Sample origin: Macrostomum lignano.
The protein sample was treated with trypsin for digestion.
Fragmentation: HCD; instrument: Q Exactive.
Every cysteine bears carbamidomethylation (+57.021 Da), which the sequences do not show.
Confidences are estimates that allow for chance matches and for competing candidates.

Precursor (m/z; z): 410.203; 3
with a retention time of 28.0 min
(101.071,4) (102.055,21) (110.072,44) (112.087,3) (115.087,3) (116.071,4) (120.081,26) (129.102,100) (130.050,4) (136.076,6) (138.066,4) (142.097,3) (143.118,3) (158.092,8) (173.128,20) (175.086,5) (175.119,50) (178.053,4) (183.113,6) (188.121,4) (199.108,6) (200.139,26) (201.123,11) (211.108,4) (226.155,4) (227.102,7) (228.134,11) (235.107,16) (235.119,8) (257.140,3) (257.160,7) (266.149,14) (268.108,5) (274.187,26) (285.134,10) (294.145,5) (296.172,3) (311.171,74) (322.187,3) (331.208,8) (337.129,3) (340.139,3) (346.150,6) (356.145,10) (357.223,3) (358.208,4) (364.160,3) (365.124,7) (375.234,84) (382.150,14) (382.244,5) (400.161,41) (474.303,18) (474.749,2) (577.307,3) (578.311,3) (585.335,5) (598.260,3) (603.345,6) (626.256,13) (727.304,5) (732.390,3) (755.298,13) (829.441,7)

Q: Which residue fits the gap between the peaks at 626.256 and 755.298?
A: Measured gap 129.042 versus residue mass 129.043: a match to glutamate (E).

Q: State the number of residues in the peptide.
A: Number of residues: 10.

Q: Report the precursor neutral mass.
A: In daltons, 1227.587, from (m/z − 1.00728) × 3.

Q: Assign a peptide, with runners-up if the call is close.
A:
  DFHPEEVTVR, probability 0.99

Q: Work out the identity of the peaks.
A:
175.12 → y1
274.19 → y2
375.23 → y3
188.12 → y3^2
474.30 → y4
603.35 → y5
732.39 → y6
829.44 → y7
400.16 → b3
626.26 → b5
755.30 → b6
158.09 → y1-17
257.16 → y2-17
357.22 → y3-18
358.21 → y3-17
585.34 → y5-18
474.75 → y8-18^2
382.15 → b3-18
235.11 → a2
598.26 → a5
727.30 → a6
173.13 → int VT-28
183.11 → int VT-18
199.11 → int PE-28
201.12 → int VT
227.10 → int PE
235.12 → int HP
257.14 → int FH-28
285.13 → int FH
346.15 → int HPE-18
356.15 → int PEE
364.16 → int HPE
102.06 → imm. E
110.07 → imm. H
112.09 → imm. R-17
120.08 → imm. F

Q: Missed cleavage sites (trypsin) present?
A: No.

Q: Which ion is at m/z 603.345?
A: Identity of m/z 603.345: y5 - the last 5 residues (EVTVR), charge 1+.

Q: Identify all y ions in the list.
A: y1, y2, y3, y4, y5, y6 and y7.

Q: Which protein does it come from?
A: SHSP domain-containing protein (BOX15_Mlig011207g2, A0A267EKQ7), residues 188 to 197.